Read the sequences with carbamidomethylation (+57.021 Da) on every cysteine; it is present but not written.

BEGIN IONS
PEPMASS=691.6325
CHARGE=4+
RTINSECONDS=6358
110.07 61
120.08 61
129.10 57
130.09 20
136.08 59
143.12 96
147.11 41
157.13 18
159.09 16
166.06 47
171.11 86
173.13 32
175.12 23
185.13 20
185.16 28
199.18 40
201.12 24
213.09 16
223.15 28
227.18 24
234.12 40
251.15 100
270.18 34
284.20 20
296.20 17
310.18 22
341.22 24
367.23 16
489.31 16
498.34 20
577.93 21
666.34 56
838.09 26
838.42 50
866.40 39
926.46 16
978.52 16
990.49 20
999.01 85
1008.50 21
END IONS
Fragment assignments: y1 147.11, y4 489.31, y8 978.52, y17++ 999.01, y17+++ 666.34, b2 171.11, b3 270.18, b4 341.22, y1-H2O 129.10, y1-NH3 130.09, y17-NH3++ 990.49, a2 143.12, int(AL-CO) 157.13, int(LS-CO) 173.13, int(AL) 185.13, int(LL-CO) 199.18, int(LS) 201.12, int(PD) 213.09, int(HL-CO) 223.15, int(LL) 227.18, int(HL) 251.15, int(VAL) 284.20, H immonium 110.07, F immonium 120.08
Assignment: AVVALLSIPDADKNQHLNEFVTQIK - 90%
Chemical formula: C124H203N33O38 | Calculated mass: 2762.4967 Da | Precursor error: +1.5 ppm | Matched intensity: 68% | Backbone bonds with an ion: 7 of 24 | Protein match: 5'-nucleotidase domain-containing protein 1 (GEV33_004310, A0A8J6LEK3) | Residues: 1217-1241 | Taxon: Tenebrio molitor | Order taken from the database: A1-V2, L5-I8, P9-L17, N18-V21, T22-I24

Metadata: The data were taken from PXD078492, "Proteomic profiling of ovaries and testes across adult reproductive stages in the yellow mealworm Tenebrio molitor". Material from Tenebrio molitor was analysed. Experimental condition: material: ovary; time: 1 days post-eclosion. The proteins were cleaved with trypsin. The spectra come from Q Exactive HF, and fragmentation was by HCD.